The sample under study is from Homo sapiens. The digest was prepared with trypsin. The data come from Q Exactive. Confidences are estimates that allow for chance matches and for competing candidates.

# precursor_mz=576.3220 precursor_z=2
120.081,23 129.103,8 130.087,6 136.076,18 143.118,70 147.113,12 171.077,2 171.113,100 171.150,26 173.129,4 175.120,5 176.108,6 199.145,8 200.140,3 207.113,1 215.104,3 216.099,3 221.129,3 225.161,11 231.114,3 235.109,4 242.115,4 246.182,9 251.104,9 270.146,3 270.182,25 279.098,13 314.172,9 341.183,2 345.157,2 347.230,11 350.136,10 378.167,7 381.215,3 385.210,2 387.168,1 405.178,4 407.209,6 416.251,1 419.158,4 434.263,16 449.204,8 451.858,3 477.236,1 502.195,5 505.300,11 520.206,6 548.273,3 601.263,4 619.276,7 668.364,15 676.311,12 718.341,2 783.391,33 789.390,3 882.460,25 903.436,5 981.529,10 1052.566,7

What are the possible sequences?
VAVVN(deam)YASTVK (very high)

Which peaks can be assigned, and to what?
147.113 is y1, 246.182 is y2, 347.230 is y3, 434.263 is y4, 505.300 is y5, 668.364 is y6, 783.391 is y7, 882.460 is y8, 981.529 is y9, 1052.566 is y10, 171.113 is b2, 270.182 is b3, 129.103 is y1-H2O, 130.087 is y1-NH3, 416.251 is y4-H2O, 143.118 is a2, 171.150 is VV-CO internal, 199.145 is VV internal, 207.113 is YA-CO internal, 215.104 is VN(deam) internal, 235.109 is YA internal, 251.104 is N(deam)Y-CO internal, 279.098 is N(deam)Y internal, 314.172 is VVN(deam) internal, 350.136 is N(deam)YA internal, 378.167 is VN(deam)Y internal, 385.210 is AVVN(deam) internal, 449.204 is VN(deam)YA internal, 477.236 is VVN(deam)Y internal, 136.076 is immonium Y